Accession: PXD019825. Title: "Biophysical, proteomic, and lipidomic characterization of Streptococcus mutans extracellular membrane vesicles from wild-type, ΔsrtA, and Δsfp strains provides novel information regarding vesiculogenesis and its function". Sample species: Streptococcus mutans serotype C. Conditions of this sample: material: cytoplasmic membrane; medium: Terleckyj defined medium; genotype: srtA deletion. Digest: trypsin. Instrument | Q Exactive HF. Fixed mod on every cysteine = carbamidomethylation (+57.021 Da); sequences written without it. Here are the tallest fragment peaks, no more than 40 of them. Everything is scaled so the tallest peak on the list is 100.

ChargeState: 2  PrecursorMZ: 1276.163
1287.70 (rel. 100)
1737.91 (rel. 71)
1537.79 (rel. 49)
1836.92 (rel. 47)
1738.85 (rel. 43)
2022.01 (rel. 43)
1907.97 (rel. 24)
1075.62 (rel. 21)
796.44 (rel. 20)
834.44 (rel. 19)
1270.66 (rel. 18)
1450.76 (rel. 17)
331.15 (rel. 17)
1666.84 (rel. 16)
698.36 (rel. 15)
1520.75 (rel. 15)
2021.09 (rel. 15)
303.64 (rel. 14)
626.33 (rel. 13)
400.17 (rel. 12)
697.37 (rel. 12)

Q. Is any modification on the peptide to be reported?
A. No modifications to list.

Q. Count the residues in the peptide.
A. The peptide is 23 residues long.

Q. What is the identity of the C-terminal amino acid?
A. Lysine, symbol K.

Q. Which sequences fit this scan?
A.
* QMASILAVAESYPDLKANQNFLK | 0.99

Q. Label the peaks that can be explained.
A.
331.15  b3
400.17  b4-H2O
626.33  b6-H2O
697.37  b7-H2O
698.36  b7-NH3
796.44  b8-H2O
834.44  y7
1075.62  y9
1270.66  y11-NH3
1287.70  y11
1450.76  y12
1520.75  y13-NH3
1537.79  y13
1666.84  y14
1737.91  y15
1836.92  y16
1907.97  y17
2021.09  y18

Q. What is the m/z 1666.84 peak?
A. The signal at m/z 1666.84 corresponds to y14, namely the last 14 residues (ESYPDLKANQNFLK), charge 1+.

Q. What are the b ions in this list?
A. b3.

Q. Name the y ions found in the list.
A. y7, y9, y11, y12, y13, y14, y15, y16, y17 and y18.

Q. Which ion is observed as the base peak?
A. Ion y11 is the peak at m/z 1287.70: the last 11 residues (PDLKANQNFLK), charge 1+.